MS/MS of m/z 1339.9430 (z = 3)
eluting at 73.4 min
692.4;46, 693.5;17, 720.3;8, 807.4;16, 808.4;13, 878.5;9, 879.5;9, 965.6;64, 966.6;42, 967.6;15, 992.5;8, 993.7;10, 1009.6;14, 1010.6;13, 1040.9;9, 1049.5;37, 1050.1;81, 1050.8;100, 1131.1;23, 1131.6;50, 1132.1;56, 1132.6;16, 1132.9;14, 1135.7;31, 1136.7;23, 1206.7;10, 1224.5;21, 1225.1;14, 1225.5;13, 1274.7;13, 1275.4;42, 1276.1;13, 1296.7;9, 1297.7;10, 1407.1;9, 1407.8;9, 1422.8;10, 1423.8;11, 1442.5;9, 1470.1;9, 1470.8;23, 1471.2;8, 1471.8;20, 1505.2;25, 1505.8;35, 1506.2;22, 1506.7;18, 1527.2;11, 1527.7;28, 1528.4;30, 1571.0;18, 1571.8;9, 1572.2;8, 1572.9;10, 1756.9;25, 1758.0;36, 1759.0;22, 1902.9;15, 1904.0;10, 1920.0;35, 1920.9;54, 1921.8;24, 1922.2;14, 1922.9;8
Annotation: {"692.4": "y6", "693.5": "y6 M+1", "807.4": "y7", "878.5": "y8", "965.6": "y9", "966.6": "y9 M+1", "1009.6": "b18(2+)", "1049.5": "y20(2+)", "1131.1": "y21(2+)", "1135.7": "y11", "1136.7": "y11 M+1", "1206.7": "y12", "1224.5": "y23(2+)", "1274.7": "y24(2+)", "1422.8": "y14", "1423.8": "y14 M+1", "1442.5": "b26(2+)", "1470.8": "b13", "1527.2": "b28(2+)", "1571.0": "b29(2+)", "1758.0": "b16", "1759.0": "b16 M+1", "1902.9": "b17-H2O", "1920.9": "b17", "1921.8": "b17 M+1"}
Rank 1: YLGPFSEN(+0.98)TPSYLTGEYPGDYGWDTAGLSADPETFAK
Posterior probability: 0.55
Could also be: another sequence or form 0.45
Neutral mass: 4016.807 Da

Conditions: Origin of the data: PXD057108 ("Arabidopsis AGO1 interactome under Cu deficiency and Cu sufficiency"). Sample origin: Arabidopsis thaliana. Experimental condition: strain: Col-0; material: seedlings; time: 12 days growth; extract: Strep-Tactin affinity purification of TST-AGO1 complexes. Cleavage enzyme: trypsin. Spectra were acquired by CID fragmentation; the instrument was Orbitrap Fusion. Low-resolution MS/MS; allow 0.5 m/z on fragment masses.